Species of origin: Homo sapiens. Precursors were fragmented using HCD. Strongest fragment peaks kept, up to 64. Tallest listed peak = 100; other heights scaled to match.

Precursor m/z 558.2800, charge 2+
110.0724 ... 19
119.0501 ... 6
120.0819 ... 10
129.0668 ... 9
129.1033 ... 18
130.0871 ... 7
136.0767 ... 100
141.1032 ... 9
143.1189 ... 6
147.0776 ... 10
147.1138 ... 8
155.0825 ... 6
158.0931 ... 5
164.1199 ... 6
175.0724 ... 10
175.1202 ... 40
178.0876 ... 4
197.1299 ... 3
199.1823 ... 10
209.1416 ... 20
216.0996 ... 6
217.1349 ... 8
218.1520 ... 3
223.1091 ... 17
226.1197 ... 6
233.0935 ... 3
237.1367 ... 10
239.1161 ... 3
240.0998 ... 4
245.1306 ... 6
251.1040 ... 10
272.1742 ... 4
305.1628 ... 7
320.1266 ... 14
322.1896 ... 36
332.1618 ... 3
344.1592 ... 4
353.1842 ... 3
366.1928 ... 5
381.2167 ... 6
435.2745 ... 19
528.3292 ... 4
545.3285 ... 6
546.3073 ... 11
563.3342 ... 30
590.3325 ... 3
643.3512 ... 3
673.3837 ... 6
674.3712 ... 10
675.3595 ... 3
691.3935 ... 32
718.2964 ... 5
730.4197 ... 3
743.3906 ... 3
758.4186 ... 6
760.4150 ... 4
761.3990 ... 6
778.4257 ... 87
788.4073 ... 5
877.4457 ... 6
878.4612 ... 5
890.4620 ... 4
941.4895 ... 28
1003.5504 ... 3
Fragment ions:
175.1202: y1+ +R
322.1896: y2+ +F
435.2745: y3+ +I
563.3342: y4+ +Q
691.3935: y5+ +Q
778.4257: y6+ +S
941.4895: y7+ +Y
175.0724: b2+ +SS
158.0931: y1-NH3+
305.1628: y2-NH3+
546.3073: y4-NH3+
674.3712: y5-NH3+
760.4150: y6-H2O+
761.3990: y6-NH3+
320.1266: b3-H2O+
147.0776: a2+
216.0996: int SQ
223.1091: int SY-CO
233.0935: int SY-H2O
251.1040: int SY
344.1592: int SQQ
120.0819: imm. F
136.0767: imm. Y
Matches:
* SSYSQQIFR [99%]
Elemental formula: C49H74N14O16 | Theoretical neutral mass: 1114.5407 Da | Precursor error: +4.2 ppm | Backbone bonds with an ion: 7 of 8 | Protein match: LIM domain kinase 2 (LIMK2, P53671) | Protein's organism: Homo sapiens | Measured neutral mass: 1114.545 Da | Order not fixed by the main ion series: none